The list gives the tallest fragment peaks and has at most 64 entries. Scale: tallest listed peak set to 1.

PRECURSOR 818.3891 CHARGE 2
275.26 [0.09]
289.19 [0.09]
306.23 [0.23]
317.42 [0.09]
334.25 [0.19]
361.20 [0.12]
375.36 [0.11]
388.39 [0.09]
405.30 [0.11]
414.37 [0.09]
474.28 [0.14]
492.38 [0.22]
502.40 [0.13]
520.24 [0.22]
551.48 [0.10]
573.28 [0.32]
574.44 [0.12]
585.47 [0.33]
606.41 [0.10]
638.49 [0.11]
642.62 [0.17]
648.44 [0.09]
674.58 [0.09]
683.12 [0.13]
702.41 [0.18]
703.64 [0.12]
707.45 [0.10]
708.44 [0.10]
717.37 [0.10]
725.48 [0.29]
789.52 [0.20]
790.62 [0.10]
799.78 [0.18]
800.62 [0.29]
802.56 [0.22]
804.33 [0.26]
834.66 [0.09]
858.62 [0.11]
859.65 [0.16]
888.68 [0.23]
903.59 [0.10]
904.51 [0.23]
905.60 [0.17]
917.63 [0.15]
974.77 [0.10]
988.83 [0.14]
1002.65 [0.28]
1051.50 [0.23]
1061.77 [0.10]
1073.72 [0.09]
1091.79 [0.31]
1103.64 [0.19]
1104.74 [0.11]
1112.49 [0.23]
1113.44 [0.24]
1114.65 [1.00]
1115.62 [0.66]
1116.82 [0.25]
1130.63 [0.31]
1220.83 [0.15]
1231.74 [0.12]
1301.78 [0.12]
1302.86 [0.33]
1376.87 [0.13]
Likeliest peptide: [Carbamidomethyl]-LYAQDADGC[Carbamidomethyl]PIDIK
P(correct): 70%
Alternatives: -
Precursor neutral mass: 1634.764 Da
Ion assignments: 585.47 -> y5 | 1302.86 -> y12 | 1130.63 -> b10-H2O | 1051.50 -> b9 | 306.23 -> a2 | 802.56 -> y7 | 1103.64 -> y10 | 334.25 -> b2 | 702.41 -> b6-NH3 | 917.63 -> y8 | 1231.74 -> y11 | 1104.74 -> y10 isotope | 405.30 -> b3 | 375.36 -> y3 | 648.44 -> b5

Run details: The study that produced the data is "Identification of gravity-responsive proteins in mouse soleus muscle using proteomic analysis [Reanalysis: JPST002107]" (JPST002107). The sample material stems from Mus musculus. Peptides were produced with trypsin as the protease. Measured on LTQ Orbitrap Elite (CID). Low-resolution MS/MS; allow 0.5 m/z on fragment masses.